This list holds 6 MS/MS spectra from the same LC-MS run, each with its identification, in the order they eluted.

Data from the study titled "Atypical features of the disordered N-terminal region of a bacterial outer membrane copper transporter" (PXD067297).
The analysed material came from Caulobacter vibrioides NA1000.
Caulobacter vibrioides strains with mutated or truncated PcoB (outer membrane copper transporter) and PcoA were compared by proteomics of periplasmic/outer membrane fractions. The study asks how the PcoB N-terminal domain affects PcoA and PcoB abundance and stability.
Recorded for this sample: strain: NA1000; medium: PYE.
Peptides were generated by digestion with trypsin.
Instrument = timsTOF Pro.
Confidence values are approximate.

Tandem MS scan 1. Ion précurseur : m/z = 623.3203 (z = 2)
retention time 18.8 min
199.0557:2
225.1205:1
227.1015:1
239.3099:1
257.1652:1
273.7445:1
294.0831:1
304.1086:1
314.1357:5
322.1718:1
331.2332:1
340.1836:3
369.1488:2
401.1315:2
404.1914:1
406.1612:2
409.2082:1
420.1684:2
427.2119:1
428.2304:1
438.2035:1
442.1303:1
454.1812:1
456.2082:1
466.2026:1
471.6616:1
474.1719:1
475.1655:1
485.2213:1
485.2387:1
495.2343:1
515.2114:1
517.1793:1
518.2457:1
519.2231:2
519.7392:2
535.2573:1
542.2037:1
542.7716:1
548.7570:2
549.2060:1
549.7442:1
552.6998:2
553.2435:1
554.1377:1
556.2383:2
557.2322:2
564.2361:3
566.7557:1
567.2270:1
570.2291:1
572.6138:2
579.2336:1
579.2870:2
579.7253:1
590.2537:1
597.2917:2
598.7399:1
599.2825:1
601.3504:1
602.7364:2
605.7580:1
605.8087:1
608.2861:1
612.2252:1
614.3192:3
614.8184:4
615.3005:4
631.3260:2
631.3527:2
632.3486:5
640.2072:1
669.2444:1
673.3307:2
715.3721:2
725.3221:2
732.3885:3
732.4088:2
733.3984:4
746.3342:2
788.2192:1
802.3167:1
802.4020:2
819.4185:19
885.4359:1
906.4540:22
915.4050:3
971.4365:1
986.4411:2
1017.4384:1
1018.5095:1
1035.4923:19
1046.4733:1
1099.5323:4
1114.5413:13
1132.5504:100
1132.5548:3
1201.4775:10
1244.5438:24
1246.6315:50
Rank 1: LPESSTGQDALK, very strong, 99%
Peak identities:
331.23: y3
732.39: y7
819.42: y8
906.45: y9
1035.49: y10
518.25: y10^2+
1132.55: y11
340.18: b3
427.21: b4
615.30: b6
915.41: b9
986.44: b10
1099.53: b11
715.37: y7-17
802.40: y8-17
1114.54: y11-18
322.17: b3-18
409.21: b4-18
597.29: b6-18
614.32: p-18^2+
227.10: internal PE
314.14: internal PES
614.82: p-18^2+ isotope

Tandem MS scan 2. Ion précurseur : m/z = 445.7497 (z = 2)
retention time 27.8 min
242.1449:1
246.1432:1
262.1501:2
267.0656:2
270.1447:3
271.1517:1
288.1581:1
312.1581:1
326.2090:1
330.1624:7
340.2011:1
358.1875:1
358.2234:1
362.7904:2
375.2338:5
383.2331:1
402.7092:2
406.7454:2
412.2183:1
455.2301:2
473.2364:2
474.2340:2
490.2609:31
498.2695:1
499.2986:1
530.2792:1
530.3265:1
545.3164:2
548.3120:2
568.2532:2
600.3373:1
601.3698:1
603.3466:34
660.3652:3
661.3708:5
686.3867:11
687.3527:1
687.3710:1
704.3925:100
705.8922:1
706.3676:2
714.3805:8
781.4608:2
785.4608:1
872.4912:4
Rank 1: SVTLDLSR, very strong, 99%
Peak identities:
262.15: y2
375.23: y3
490.26: y4
603.35: y5
704.39: y6
288.16: b3
473.24: y4-17
686.39: y6-18
687.37: y6-17
270.14: b3-18
330.16: internal TLD

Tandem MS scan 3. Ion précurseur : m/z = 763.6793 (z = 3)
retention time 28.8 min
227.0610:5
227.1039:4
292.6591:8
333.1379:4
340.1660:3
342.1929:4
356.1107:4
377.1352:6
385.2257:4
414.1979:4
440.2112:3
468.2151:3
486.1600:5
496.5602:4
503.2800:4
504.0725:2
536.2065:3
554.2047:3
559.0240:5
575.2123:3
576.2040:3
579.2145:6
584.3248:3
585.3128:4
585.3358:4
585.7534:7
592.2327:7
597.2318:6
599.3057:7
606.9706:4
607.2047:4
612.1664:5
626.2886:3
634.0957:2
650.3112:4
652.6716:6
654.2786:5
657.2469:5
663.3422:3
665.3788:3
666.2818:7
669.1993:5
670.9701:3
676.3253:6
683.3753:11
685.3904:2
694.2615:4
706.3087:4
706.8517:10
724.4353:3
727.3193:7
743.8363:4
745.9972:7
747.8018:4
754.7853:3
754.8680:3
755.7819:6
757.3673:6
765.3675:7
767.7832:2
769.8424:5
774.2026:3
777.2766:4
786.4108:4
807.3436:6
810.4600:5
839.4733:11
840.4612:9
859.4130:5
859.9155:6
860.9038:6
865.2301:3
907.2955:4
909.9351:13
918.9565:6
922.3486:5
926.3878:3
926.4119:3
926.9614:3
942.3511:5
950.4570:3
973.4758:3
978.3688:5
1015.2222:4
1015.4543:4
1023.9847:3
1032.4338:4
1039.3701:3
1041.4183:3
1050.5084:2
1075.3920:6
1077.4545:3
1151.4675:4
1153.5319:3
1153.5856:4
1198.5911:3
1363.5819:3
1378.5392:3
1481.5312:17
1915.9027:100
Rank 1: EDEPTGM[Oxidation]TSEELDGVVAQTHK, very strong, 99%
Peak identities:
385.23: y3
584.32: y5
292.66: y5^2+
683.38: y6
342.19: y6^2+
839.47: y8
663.34: y12^2+
706.85: y13^2+
757.37: y14^2+
859.41: y16^2+
909.94: y17^2+
1915.90: y18
665.38: y6-18
356.11: b3-18
554.20: b5-18
1075.39: b10-18
859.92: y16^2+ isotope

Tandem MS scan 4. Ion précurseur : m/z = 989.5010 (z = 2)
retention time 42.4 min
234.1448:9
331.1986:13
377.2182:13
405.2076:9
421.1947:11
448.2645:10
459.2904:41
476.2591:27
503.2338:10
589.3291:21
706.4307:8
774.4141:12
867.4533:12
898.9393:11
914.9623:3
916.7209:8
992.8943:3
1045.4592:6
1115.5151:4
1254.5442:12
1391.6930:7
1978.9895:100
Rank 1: LAGYAINYYEDFVKPSK, strong, 90%
Peak identities:
234.14: y2
331.20: y3
459.29: y4
405.21: b4
476.26: b5
589.33: b6
377.22: a4

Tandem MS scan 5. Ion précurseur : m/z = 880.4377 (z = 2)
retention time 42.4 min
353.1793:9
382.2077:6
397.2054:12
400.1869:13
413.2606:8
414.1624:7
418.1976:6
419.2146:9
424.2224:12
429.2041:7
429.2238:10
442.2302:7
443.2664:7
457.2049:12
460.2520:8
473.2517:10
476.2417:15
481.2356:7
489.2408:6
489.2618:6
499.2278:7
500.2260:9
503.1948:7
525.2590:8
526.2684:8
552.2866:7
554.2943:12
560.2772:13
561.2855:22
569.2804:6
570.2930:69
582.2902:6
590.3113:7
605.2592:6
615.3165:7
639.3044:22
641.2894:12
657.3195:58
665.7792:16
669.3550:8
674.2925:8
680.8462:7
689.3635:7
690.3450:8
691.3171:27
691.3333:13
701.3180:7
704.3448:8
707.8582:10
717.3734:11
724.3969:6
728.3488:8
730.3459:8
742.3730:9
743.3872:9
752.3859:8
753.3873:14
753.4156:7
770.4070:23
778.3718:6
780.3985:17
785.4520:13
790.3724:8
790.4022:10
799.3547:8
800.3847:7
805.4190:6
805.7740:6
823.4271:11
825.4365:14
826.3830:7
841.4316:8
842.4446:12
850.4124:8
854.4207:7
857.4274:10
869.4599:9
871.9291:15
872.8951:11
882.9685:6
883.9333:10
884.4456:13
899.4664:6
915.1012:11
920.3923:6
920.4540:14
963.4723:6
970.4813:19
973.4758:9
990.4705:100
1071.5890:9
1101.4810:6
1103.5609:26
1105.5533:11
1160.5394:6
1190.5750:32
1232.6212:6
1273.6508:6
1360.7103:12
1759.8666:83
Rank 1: AEQAGLSIAEVMAANER, very strong, 99%
Peak identities:
418.20: y3
489.24: y4
560.28: y5
691.32: y6
790.40: y7
990.47: y9
1103.56: y10
552.29: y10^2+
1190.58: y11
1360.71: y13
680.85: y13^2+
780.40: y15^2+
400.19: b4
457.20: b5
570.29: b6
657.32: b7
770.41: b8
841.43: b9
970.48: b10
674.29: y6-17
707.86: y14-17^2+
639.30: b7-18
752.39: b8-18
753.39: b8-17
823.43: b9-18
871.93: p-17^2+
1759.87: p

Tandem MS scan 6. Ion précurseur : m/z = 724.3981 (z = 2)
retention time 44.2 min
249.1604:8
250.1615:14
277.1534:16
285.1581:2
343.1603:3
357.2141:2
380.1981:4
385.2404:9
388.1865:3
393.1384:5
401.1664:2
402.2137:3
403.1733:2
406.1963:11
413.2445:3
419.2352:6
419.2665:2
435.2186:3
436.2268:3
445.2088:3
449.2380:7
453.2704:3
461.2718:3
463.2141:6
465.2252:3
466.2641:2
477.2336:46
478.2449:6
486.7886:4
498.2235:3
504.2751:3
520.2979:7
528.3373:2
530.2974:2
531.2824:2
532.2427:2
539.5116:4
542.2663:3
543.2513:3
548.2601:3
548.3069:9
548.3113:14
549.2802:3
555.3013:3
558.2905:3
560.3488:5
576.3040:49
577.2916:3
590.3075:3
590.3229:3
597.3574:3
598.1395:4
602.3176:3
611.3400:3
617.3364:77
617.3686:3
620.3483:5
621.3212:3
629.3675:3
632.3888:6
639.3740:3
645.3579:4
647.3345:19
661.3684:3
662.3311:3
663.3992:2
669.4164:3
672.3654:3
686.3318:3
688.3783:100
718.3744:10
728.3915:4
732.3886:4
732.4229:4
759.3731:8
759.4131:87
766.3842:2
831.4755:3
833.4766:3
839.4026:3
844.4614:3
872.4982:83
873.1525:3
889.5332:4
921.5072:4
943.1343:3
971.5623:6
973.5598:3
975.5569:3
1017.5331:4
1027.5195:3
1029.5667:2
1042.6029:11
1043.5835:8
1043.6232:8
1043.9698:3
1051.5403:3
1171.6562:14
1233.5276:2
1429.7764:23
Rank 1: YIEAVIAAPTPFR, very strong, 99%
Peak identities:
419.24: y3
520.30: y4
617.34: y5
688.38: y6
759.41: y7
872.50: y8
971.56: y9
1042.60: y10
1171.66: y11
277.15: b2
406.20: b3
477.23: b4
576.30: b5
831.48: b8
1029.57: b10
402.21: y3-17
388.19: b3-18
558.29: b5-18
249.16: a2
449.24: a4
548.31: a5